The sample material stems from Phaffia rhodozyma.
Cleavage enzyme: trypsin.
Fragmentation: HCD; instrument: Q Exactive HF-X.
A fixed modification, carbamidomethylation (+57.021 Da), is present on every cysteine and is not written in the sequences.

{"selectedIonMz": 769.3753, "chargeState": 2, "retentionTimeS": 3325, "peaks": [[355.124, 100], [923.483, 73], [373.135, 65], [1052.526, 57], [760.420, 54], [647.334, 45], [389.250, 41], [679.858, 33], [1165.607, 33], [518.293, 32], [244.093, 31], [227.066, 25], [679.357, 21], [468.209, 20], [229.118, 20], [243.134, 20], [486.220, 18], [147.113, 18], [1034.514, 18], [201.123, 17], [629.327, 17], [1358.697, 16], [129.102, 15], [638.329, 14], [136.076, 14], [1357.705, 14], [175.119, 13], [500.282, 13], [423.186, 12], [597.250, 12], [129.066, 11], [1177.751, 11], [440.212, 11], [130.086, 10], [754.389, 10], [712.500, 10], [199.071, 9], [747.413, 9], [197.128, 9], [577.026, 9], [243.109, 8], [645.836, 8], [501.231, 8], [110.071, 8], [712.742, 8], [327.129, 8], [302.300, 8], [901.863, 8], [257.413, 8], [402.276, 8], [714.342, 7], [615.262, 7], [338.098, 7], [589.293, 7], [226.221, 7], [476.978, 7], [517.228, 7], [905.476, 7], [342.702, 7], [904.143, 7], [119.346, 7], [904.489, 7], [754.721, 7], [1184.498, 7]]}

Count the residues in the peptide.
Length: 11 residues.

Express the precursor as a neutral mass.
Applying (m/z − 1.00728) × 2 yields 1536.736 Da.

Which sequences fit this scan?
EDQLEYLEEK[+114.0429]K
Match confidence: 0.99

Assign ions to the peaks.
{"147.113": "y1+", "389.250": "y2+", "518.293": "y3+", "647.334": "y4+", "760.420": "y5+", "923.483": "y6+", "1052.526": "y7+", "1165.607": "y8+", "373.135": "b3+", "486.220": "b4+", "615.262": "b5+", "129.102": "y1-H2O+", "130.086": "y1-NH3+", "500.282": "y3-H2O+", "629.327": "y4-H2O+", "905.476": "y6-H2O+", "1034.514": "y7-H2O+", "638.329": "y9-H2O++", "227.066": "b2-H2O+", "355.124": "b3-H2O+", "468.209": "b4-H2O+", "597.250": "b5-H2O+", "243.134": "int LE", "244.093": "int DQ", "501.231": "int EEK[+114.0429]", "136.076": "imm. Y"}

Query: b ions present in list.
b3, b4 and b5.

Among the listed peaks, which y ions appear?
y1, y2, y3, y4, y5, y6, y7 and y8.

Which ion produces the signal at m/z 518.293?
The annotation at m/z 518.293 is y3+, which stands for the last 3 residues (EKK), charge 1+.

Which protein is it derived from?
Heat shock protein 90 (A0A0F7SUB3), residues 180 to 190.